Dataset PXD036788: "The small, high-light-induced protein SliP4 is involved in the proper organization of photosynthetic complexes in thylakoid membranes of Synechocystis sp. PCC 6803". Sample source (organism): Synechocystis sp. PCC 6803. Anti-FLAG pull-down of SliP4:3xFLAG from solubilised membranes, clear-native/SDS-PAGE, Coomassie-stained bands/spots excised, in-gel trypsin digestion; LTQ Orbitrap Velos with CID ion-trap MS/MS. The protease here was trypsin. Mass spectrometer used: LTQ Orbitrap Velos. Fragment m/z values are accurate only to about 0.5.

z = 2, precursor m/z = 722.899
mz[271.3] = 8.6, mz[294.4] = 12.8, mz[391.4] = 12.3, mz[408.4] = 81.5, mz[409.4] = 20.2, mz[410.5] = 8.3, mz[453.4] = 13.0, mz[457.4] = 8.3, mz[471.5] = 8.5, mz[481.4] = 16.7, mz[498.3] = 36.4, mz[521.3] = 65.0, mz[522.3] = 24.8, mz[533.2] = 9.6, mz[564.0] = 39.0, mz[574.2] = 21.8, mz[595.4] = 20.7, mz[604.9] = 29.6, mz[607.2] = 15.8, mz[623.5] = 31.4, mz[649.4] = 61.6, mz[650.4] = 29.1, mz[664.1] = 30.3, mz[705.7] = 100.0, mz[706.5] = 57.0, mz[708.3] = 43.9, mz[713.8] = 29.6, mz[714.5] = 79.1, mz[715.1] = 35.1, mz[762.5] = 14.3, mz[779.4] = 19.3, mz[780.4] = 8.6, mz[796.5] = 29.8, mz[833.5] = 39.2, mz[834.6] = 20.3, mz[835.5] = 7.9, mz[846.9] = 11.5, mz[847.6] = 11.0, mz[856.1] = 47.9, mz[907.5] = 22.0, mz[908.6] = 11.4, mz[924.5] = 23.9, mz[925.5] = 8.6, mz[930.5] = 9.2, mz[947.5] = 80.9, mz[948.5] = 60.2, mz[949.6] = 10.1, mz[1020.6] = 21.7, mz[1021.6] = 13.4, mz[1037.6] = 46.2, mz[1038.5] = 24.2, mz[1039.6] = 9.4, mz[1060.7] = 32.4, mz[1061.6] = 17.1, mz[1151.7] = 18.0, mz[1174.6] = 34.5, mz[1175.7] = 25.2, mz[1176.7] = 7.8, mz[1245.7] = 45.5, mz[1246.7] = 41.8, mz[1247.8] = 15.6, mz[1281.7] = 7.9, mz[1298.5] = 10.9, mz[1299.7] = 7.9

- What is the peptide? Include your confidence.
  1. AQANLNLAQINFK (confidence 99%)

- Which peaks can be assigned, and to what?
  271.3 = b3; 408.4 = y3; 409.4 = y3+i; 481.4 = b5-NH3; 498.3 = b5; 521.3 = y4; 522.3 = y4+i; 595.4 = b6-NH3; 623.5 = y11^2; 649.4 = y5; 650.4 = y5+i; 713.8 = p-H2O^2; 779.4 = b8-NH3; 780.4 = b8-NH3+i; 796.5 = b8; 833.5 = y7; 834.6 = y7+i; 907.5 = b9-NH3; 908.6 = b9-NH3+i; 924.5 = b9; 925.5 = b9+i; 930.5 = y8-NH3; 947.5 = y8; 948.5 = y8+i; 1020.6 = b10-NH3; 1021.6 = b10-NH3+i; 1037.6 = b10; 1038.5 = b10+i; 1060.7 = y9; 1061.6 = y9+i; 1151.7 = b11; 1174.6 = y10; 1175.7 = y10+i; 1245.7 = y11; 1246.7 = y11+i; 1281.7 = b12-NH3